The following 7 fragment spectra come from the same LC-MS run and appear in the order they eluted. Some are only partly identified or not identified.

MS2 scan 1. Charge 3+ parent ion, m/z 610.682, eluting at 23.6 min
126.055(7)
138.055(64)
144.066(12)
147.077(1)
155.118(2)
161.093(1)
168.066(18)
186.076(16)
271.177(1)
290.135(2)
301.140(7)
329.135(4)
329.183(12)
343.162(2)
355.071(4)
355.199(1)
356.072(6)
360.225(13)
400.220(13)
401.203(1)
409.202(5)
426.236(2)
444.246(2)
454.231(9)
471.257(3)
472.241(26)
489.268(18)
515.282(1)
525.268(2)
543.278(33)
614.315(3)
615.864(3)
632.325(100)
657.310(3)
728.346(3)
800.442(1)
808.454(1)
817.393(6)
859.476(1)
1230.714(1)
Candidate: LTQQQPPKAEKPAPAPK selected as M+1 (30%)
Interpreted peaks: 454.231 (b4-NH3); 471.257 (b4); 615.864 (y12++); 1230.714 (y12)

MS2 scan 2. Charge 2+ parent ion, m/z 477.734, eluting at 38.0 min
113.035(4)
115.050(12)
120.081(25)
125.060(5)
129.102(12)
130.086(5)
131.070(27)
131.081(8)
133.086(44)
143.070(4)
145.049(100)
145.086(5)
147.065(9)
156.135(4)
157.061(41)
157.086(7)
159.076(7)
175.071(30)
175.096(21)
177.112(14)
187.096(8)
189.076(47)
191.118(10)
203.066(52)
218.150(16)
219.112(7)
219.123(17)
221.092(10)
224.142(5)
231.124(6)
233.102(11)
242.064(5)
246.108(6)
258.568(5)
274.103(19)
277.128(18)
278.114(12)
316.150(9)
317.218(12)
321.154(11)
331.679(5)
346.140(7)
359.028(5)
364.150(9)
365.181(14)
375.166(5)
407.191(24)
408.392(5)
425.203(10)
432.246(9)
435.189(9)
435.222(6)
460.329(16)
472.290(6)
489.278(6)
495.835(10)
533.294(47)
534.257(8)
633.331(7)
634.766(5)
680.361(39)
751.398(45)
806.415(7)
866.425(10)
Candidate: SDAFTDVAK selected as M+1 (99%)
Interpreted peaks: 203.066 (b2); 533.294 (y5); 751.398 (y7); 680.361 (y6); 175.071 (a2); 120.081 (imm(F)); 274.103 (b3); 218.150 (y2); 317.218 (y3); 129.102 (y1-H2O); 866.425 (y8); 425.203 (y8-NH3++); 435.189 (internal DAFT); 364.150 (internal FTD); 432.246 (y4); 316.150 (internal TDV); 346.140 (internal FTD-H2O); 246.108 (a3); 331.679 (y6-H2O++); 130.086 (y1-NH3)

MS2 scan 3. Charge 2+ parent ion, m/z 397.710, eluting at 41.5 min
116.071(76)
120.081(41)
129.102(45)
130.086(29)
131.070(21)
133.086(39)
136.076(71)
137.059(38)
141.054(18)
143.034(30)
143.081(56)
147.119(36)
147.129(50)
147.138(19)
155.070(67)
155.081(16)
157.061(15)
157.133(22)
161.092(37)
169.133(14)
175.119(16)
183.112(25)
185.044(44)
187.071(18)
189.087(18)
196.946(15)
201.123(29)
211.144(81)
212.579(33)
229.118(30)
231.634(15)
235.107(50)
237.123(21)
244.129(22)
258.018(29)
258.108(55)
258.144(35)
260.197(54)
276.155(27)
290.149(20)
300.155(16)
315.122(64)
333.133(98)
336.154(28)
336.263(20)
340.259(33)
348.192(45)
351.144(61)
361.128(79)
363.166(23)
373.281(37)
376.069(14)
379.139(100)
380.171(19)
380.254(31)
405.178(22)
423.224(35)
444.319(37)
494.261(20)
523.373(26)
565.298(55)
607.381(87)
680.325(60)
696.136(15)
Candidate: LDAAFEK selected as M+1 (98%)
Interpreted peaks: 680.325 (y6); 565.298 (y5); 129.102 (y1-H2O); 120.081 (imm(F)); 423.224 (y3); 258.144 (y2-H2O); 229.118 (b2); 130.086 (y1-NH3); 201.123 (a2); 276.155 (y2); 494.261 (y4); 300.155 (b3)

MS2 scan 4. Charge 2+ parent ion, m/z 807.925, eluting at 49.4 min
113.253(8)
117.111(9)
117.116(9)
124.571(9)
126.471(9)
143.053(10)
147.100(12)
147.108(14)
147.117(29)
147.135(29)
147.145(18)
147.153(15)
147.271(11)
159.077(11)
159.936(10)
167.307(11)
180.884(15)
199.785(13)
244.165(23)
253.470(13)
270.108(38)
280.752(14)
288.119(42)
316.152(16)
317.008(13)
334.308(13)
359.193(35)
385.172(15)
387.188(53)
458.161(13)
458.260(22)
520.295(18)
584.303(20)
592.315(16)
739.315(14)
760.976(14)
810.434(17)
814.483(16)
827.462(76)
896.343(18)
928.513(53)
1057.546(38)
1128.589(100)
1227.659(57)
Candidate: ASEVVAETPSAEAKPK selected as M+1 (99%)
Interpreted peaks: 1128.589 (y11); 827.462 (y8); 1227.659 (y12); 928.513 (y9); 387.188 (b4); 288.119 (b3); 1057.546 (y10); 270.108 (b3-H2O); 359.193 (a4); 244.165 (y2); 584.303 (internal PSAEAK); 810.434 (y8-NH3); 316.152 (internal SEV); 385.172 (internal PSAE); 159.077 (b2)

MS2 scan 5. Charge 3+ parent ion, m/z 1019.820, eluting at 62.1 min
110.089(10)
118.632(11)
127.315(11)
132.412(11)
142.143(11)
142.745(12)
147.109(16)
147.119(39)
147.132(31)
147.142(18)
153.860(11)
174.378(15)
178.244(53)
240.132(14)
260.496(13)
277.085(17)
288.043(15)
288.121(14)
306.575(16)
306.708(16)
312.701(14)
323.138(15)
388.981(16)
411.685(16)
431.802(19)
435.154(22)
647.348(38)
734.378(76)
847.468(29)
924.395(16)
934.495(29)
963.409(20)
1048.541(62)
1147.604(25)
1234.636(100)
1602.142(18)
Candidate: SAEM[Oxidation]IASNSTTNGLDNSLSVNSISSNGTIR selected as M+1 (85%)
Interpreted peaks: 1234.636 (y12); 734.378 (y7); 1048.541 (y10); 647.348 (y6); 847.468 (y8); 934.495 (y9); 1147.604 (y11); 435.154 (b4); 277.085 (internal EM[Oxidation]); 288.121 (b3)

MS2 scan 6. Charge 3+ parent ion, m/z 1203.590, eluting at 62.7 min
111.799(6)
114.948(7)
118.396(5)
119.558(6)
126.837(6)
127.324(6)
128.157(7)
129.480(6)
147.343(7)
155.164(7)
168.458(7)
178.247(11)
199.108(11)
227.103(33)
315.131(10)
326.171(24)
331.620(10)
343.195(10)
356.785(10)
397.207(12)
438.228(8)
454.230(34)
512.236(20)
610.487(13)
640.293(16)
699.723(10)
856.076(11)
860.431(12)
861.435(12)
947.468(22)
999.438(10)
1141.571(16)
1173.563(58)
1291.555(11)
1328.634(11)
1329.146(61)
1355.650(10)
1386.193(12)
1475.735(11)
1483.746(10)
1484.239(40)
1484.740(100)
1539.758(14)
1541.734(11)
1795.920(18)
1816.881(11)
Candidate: GEPEVQPTLPEAVVTDKGETEVQPESPDTVVSDK selected as M+2 (55%)
Interpreted peaks: 1484.740 (y28++ isotope); 1329.146 (y25++ isotope); 1173.563 (y11); 1484.239 (y28++); 454.230 (internal PEVQ); 326.171 (internal PEV); 947.468 (y9); 512.236 (b5); 640.293 (b6); 1539.758 (y29-NH3++); 397.207 (internal PEAV); 861.435 (y8 isotope); 860.431 (y8); 1328.634 (y25++); 1475.735 (y28-NH3++)

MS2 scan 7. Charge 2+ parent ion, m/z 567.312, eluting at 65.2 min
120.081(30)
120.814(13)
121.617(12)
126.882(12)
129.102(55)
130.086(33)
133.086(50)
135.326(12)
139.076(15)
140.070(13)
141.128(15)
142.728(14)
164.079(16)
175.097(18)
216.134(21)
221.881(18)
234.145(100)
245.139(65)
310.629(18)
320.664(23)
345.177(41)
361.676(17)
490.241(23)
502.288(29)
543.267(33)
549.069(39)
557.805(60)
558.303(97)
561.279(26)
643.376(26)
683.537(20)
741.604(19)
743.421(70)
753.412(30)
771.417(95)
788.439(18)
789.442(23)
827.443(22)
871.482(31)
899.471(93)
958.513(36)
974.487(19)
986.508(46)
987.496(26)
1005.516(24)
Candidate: EGFRAPLQSK selected as M+1 (99%)
Interpreted peaks: 234.145 (y2); 558.303 (prec-H2O++ isotope); 771.417 (b7); 899.471 (b8); 743.421 (a7); 557.805 (prec-H2O++); 129.102 (y1-H2O); 986.508 (b9); 345.177 (y3-NH3); 958.513 (a9); 130.086 (y1-NH3); 543.267 (b5-H2O); 871.482 (a8); 753.412 (b7-H2O); 120.081 (imm(F)); 502.288 (y9++); 561.279 (b5); 643.376 (y6); 490.241 (b4); 320.664 (b6-H2O++); 216.134 (y2-H2O)

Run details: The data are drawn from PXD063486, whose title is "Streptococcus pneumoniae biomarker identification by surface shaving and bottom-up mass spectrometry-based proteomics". The origin of the sample is Streptococcus pneumoniae. Surface proteomics of 11 genetically diverse clinical Streptococcus pneumoniae strains, selected by pan-genome analysis, to find species-specific protein and peptide biomarkers for diagnostics and treatment targets. Each strain was surface-shaved with trypsin in three biological replicates and analysed by label-free LC-MS/MS. Experimental condition: strain: CCUG 17113; material: intact cells (surface-shaved peptides); medium: Columbia agar with 5% horse blood; time: 18 h (stationary phase); extract: trypsin surface shaving; method: Orbitrap Fusion Lumos, DDA. Protein digestion was performed with trypsin.